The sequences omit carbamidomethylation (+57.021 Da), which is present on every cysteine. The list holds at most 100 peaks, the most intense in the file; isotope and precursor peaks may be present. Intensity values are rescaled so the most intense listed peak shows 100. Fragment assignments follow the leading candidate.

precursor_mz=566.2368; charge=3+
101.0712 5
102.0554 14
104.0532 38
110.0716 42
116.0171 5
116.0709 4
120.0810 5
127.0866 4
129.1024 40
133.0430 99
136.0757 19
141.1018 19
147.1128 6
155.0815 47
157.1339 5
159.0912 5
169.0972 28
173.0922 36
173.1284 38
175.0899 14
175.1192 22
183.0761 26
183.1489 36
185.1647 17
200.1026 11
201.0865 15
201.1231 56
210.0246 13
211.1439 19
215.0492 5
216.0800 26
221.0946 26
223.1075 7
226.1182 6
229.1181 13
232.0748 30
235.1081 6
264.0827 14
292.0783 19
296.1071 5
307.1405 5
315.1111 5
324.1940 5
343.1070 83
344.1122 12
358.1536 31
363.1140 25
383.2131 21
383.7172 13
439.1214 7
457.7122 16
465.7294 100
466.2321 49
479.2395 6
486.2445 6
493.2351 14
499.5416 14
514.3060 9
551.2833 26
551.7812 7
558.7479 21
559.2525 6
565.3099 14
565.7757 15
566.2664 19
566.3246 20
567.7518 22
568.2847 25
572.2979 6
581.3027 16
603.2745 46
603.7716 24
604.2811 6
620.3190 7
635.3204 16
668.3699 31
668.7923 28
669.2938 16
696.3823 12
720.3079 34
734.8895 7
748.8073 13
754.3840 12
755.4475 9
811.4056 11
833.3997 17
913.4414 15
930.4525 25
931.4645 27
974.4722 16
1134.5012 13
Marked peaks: 102.0554 [a1], 104.0532 [immonium M], 110.0716 [immonium H], 133.0430 [immonium C(cam)], 136.0757 [immonium Y], 173.0922 [a2], 183.0761 [b2-18], 201.0865 [b2], 221.0946 [y2], 343.1070 [b3-18], 344.1122 [b3-18 M+1], 358.1536 [y3], 363.1140 [internal ACM], 479.2395 [internal PIHM], 499.5416 [y12(3+)], 558.7479 [y9-18(2+)], 559.2525 [y9-18(2+) M+1], 568.2847 [y5], 603.2745 [y10(2+)], 603.7716 [y10(2+) M+1], 668.7923 [y11(2+)], 669.2938 [y11(2+) M+1], 696.3823 [y6], 748.8073 [y12(2+)], 811.4056 [y7], 974.4722 [y8], 1134.5012 [y9]
Suggested sequence: EACMACYDKPIHMA
Posterior probability: 0.99
Molecular formula: C70H109N19O22S4
Calculated mass: 1695.6877 Da
Error: +0.5 ppm
Matched intensity: 39%
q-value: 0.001
Source protein: Dihydrolipoyl dehydrogenase (BN1205_043130, B9QF24)
Location: 506-519
Species: Toxoplasma gondii

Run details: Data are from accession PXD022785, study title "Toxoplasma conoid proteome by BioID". The biological source of the sample is Toxoplasma gondii RH. Sample details: strain: RH Δku80 TATi; material: tachyzoites; treatment: biotin; dose: 150 µM; time: 24 h; medium: ED1 medium in human foreskin fibroblasts; extract: streptavidin pulldown. Enzyme: trypsin. Data were collected on Q Exactive.